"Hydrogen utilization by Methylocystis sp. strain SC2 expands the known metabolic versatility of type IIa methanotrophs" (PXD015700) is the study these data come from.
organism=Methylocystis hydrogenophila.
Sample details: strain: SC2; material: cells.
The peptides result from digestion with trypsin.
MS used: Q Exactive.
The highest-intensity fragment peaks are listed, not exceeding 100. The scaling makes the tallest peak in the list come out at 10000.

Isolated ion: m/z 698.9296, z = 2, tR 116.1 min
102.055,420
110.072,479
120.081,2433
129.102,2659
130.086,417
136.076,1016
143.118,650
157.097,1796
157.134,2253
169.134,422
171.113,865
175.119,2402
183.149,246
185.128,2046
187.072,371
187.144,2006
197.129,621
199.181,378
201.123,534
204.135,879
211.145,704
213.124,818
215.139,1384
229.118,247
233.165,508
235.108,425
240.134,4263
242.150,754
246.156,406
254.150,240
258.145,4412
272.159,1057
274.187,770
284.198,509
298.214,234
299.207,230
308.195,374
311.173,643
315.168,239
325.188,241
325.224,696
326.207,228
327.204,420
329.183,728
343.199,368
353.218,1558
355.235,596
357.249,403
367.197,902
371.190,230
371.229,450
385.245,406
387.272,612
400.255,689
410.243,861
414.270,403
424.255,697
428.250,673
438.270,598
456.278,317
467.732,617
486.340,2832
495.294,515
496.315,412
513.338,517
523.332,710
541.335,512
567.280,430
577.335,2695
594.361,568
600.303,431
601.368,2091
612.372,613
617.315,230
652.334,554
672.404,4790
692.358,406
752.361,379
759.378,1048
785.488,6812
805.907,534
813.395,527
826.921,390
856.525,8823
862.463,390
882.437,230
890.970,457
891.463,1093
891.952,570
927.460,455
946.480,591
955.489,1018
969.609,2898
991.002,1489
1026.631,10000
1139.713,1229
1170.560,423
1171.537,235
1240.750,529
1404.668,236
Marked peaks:
y1	175.119
y2	274.187
y3	387.272
y4	486.340
y5	601.368
y6	672.404
y7	785.488
y8	856.525
y9	969.609
y10	1026.631
y11	1139.713
b2	157.097
b3	258.145
b4	371.229
b5	428.250
b6	541.335
b7	612.372
b3-H2O	240.134
b4-H2O	353.218
b5-H2O	410.243
b7-H2O	594.361
a2	129.102
a5	400.255
a6	513.338
int. LG-CO	143.118
int. LA-CO	157.134
int. LG	171.113
int. LA	185.128
int. AD	187.072
int. TL-CO	187.144
int. TL-H2O	197.129
int. VT	201.123
int. TL	215.139
int. GLA	242.150
int. TLG-H2O	254.150
int. TLG	272.159
int. LGL	284.198
int. LAL	298.214
int. LGLA	355.235
int. ALAD	371.190
int. TLGL	385.245
Putative peptide: GVTLGLALADVLVR [99%]
Modifications: none | Elemental formula: C63H113N17O18 | Intensity explained: 69% | Bonds covered: 12 of 13 | Measured neutral mass: 1395.845 Da